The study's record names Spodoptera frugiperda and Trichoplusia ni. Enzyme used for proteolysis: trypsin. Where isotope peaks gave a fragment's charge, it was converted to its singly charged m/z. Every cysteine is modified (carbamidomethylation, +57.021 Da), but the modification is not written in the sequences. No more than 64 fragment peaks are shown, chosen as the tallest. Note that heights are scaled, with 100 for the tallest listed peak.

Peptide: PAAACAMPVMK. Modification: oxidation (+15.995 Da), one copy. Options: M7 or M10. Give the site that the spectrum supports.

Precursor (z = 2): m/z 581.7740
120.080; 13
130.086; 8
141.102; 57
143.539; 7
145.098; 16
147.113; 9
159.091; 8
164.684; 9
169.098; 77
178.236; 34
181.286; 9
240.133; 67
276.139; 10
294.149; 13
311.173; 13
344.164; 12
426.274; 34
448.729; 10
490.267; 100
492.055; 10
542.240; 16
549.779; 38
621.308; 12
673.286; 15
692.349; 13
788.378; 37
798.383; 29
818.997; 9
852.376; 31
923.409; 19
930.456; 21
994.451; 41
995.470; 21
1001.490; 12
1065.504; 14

Site assignment: M10 (PAAACAMPVM(+15.99)K). ion(s): y2 at 294.149, y4 at 490.267 and b7 at 673.286 | fits: M10 | does not fit: M7.

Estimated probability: 0.99
Explained peaks:
ion	m/z
y1-NH3	130.086
a2	141.102
y1	147.113
b2	169.098
b3	240.133
y2-H2O	276.139
y2	294.149
b4	311.173
PVM(+15.99) internal	344.164
y4-CH4SO	426.274
y4	490.267
b6	542.240
p-CH4SO++	549.779
y5	621.308
b7	673.286
y6	692.349
y7-CH4SO	788.378
y7	852.376
y8	923.409
y9-CH4SO	930.456
y9	994.451
y10-CH4SO	1001.490
y10	1065.504